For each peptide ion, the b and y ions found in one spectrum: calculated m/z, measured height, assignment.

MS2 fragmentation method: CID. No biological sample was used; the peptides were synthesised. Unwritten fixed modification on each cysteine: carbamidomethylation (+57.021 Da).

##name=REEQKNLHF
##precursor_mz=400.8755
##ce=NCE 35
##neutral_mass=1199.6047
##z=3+
mz | I | assignment
----- | ----- | -----
166.086 | 23 | y1
286.151 | 13 | b2
303.145 | 11 | y2
329.687 | 4 | y5++
336.177 | 49 | b5++
393.199 | 5 | b6++
393.716 | 27 | y6++
415.194 | 46 | b3
416.229 | 13 | y3
449.741 | 16 | b7++
458.238 | 3 | y7++
518.270 | 100 | b8++
530.272 | 16 | y4
543.252 | 13 | b4
658.367 | 3 | y5
671.347 | 5 | b5
898.474 | 2 | b7
END

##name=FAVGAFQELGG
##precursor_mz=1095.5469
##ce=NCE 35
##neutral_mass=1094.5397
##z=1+
mz | I | assignment
----- | ----- | -----
446.240 | 2 | b5
503.246 | 5 | y5
593.308 | 5 | b6
650.314 | 6 | y6
721.352 | 11 | y7
778.373 | 8 | y8
850.409 | 34 | b8
877.441 | 18 | y9
948.479 | 1 | y10
963.493 | 100 | b9
1020.515 | 47 | b10
END

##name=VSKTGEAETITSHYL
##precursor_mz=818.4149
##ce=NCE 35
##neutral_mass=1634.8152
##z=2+
mz | I | assignment
----- | ----- | -----
295.165 | 4 | y2
315.203 | 5 | b3
416.250 | 11 | b4
432.224 | 10 | y3
473.272 | 2 | b5
519.256 | 10 | y4
559.290 | 3 | b11++
582.283 | 2 | y10++
602.314 | 18 | b6
610.793 | 1 | y11++
620.304 | 39 | y5
661.317 | 3 | y12++
671.336 | 44 | b13++
673.352 | 8 | b7
725.365 | 47 | y13++
733.388 | 16 | y6
752.868 | 100 | b14++
768.881 | 36 | y14++
802.394 | 16 | b8
834.436 | 26 | y7
903.442 | 12 | b9
963.478 | 20 | y8
1016.526 | 29 | b10
1034.515 | 35 | y9
1117.573 | 12 | b11
1163.558 | 9 | y10
1204.606 | 10 | b12
1220.579 | 38 | y11
1321.627 | 43 | y12
1341.664 | 10 | b13
1449.722 | 1 | y13
END

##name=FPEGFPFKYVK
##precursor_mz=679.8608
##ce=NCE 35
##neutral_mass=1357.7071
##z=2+
mz | I | assignment
----- | ----- | -----
245.128 | 11 | b2
246.181 | 6 | y2
374.171 | 11 | b3
391.234 | 6 | y6++
409.245 | 7 | y3
431.193 | 17 | b4
475.742 | 9 | b8++
537.340 | 7 | y4
557.274 | 9 | b9++
557.800 | 13 | y9++
578.261 | 20 | b5
606.327 | 100 | y10++
781.461 | 61 | y6
928.529 | 6 | y7
950.477 | 11 | b8
985.551 | 31 | y8
1113.540 | 7 | b9
1114.593 | 26 | y9
1211.646 | 6 | y10
1212.609 | 24 | b10
END

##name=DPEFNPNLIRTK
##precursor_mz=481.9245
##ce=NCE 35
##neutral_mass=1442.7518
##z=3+
mz | I | assignment
----- | ----- | -----
213.087 | 12 | b2
259.176 | 2 | y4++
315.719 | 2 | y5++
342.130 | 14 | b3
372.740 | 5 | y6++
404.262 | 4 | y3
421.266 | 36 | y7++
489.198 | 2 | b4
517.346 | 11 | y4
551.822 | 72 | y9++
598.807 | 2 | b10++
603.241 | 6 | b5
616.343 | 100 | y10++
630.430 | 7 | y5
649.330 | 2 | b11++
664.870 | 6 | y11++
814.337 | 2 | b7
841.525 | 2 | y7
END

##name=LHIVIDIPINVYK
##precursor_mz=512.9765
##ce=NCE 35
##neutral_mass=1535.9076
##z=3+
mz | I | assignment
----- | ----- | -----
346.211 | 3 | b6++
367.216 | 100 | y6++
402.753 | 28 | b7++
423.758 | 5 | y7++
451.279 | 5 | b8++
481.271 | 1 | y8++
523.287 | 2 | y4
576.387 | 2 | b5
614.377 | 2 | b11++
636.372 | 5 | y5
691.414 | 29 | b6
695.908 | 2 | b12++
712.419 | 3 | y12++
733.424 | 51 | y6
804.498 | 34 | b7
END

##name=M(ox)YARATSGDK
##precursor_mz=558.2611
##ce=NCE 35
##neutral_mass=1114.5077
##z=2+
mz | I | assignment
----- | ----- | -----
262.140 | 6 | y2
305.144 | 1 | b5++
311.106 | 9 | b2
319.161 | 12 | y3
367.693 | 1 | y7++
382.143 | 8 | b3
403.212 | 4 | y8++
406.193 | 18 | y4
427.695 | 4 | b8++
484.743 | 30 | y9++
507.241 | 10 | y5
538.244 | 42 | b4
578.278 | 9 | y6
609.281 | 5 | b5
710.329 | 22 | b6
734.379 | 9 | y7
797.361 | 13 | b7
805.416 | 30 | y8
854.383 | 18 | b8
968.480 | 36 | y9
969.409 | 100 | b9
END

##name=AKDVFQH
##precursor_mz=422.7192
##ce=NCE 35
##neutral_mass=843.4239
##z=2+
mz | I | assignment
----- | ----- | -----
156.077 | 40 | y1
200.139 | 25 | b2
265.640 | 3 | y4++
284.135 | 4 | y2
315.166 | 10 | b3
323.153 | 1 | y5++
345.184 | 2 | b6++
387.201 | 19 | y6++
414.235 | 60 | b4
431.204 | 16 | y3
530.272 | 20 | y4
561.303 | 6 | b5
645.299 | 100 | y5
689.362 | 19 | b6
END

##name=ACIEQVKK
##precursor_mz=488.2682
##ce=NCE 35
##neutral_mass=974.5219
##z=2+
mz | I | assignment
----- | ----- | -----
147.113 | 7 | y1
232.075 | 32 | b2
251.671 | 1 | y4++
275.208 | 9 | y2
345.159 | 12 | b3
372.734 | 8 | y6++
374.276 | 11 | y3
415.215 | 1 | b7++
452.750 | 51 | y7++
474.202 | 13 | b4
502.335 | 10 | y4
602.260 | 7 | b5
631.377 | 43 | y5
701.329 | 28 | b6
744.461 | 100 | y6
829.424 | 6 | b7
END

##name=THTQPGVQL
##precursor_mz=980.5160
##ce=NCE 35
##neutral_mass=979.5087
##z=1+
mz | I | assignment
----- | ----- | -----
340.162 | 2 | b3
359.229 | 1 | y3
468.220 | 21 | b4
513.303 | 100 | y5
622.294 | 3 | b6
641.362 | 7 | y6
721.363 | 33 | b7
742.409 | 7 | y7
849.421 | 36 | b8
879.468 | 2 | y8
END

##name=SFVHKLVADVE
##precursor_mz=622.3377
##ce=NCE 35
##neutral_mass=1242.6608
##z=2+
mz | I | assignment
----- | ----- | -----
235.108 | 8 | b2
247.129 | 9 | y2
334.176 | 1 | b3
356.711 | 2 | b6++
362.156 | 1 | y3
406.245 | 3 | b7++
433.193 | 7 | y4
441.763 | 6 | b8++
455.753 | 22 | y8++
471.235 | 13 | b4
499.277 | 47 | b9++
505.287 | 36 | y9++
532.261 | 9 | y5
548.811 | 100 | b10++
578.822 | 12 | y10++
599.330 | 20 | b5
645.345 | 1 | y6
712.414 | 12 | b6
773.440 | 11 | y7
811.482 | 35 | b7
882.520 | 21 | b8
910.499 | 23 | y8
997.547 | 27 | b9
1009.568 | 5 | y9
1096.615 | 6 | b10
END

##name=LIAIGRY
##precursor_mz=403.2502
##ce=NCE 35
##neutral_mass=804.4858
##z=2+
mz | I | assignment
----- | ----- | -----
182.081 | 2 | y1
227.175 | 40 | b2
298.213 | 13 | b3
395.204 | 16 | y3
411.297 | 4 | b4
508.288 | 13 | y4
579.325 | 100 | y5
624.419 | 2 | b6
692.409 | 1 | y6
END

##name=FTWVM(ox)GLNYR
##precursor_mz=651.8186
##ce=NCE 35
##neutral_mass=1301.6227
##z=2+
mz | I | assignment
----- | ----- | -----
249.123 | 6 | b2
311.669 | 1 | y5++
338.182 | 18 | y2
385.187 | 2 | y6++
434.721 | 3 | y7++
435.203 | 17 | b3
452.225 | 37 | y3
527.761 | 87 | y8++
534.271 | 19 | b4
565.309 | 9 | y4
578.284 | 14 | y9++
622.331 | 74 | y5
681.307 | 18 | b5
738.328 | 3 | b6
769.366 | 100 | y6
851.412 | 14 | b7
868.435 | 53 | y7
965.455 | 10 | b8
1054.514 | 32 | y8
1128.518 | 5 | b9
1155.562 | 2 | y9
END